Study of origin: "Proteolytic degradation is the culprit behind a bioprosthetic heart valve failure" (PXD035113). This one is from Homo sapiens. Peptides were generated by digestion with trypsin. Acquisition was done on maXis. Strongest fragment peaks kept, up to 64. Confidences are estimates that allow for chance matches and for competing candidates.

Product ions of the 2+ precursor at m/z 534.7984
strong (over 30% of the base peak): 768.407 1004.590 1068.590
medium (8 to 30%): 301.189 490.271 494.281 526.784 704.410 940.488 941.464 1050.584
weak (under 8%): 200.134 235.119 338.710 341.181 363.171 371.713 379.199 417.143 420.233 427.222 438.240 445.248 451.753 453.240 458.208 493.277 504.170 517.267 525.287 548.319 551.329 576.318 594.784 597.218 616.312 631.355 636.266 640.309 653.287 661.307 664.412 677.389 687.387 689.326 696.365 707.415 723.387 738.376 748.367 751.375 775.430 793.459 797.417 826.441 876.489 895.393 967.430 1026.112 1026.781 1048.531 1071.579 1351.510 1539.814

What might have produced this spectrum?
#1 KM(+15.99)EILHPGK (0.99)

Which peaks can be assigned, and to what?
y3 = 301.189, y4 = 438.240, y5 = 551.329, y6 = 664.412, y7 = 793.459, y8 = 940.488, b5 = 631.355, b6 = 768.407, y4-H2O = 420.233, y8-CH4SO = 876.489, b3-CH4SO = 341.181, b6-CH4SO = 704.410, b6-NH3 = 751.375, b8-NH3^2+ = 453.240, precursor = 1068.590, int. EILH = 493.277

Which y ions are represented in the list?
y3, y4, y5, y6, y7 and y8.

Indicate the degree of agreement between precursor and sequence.
That is an error of +2.3 ppm, since the calculated m/z is 534.7972.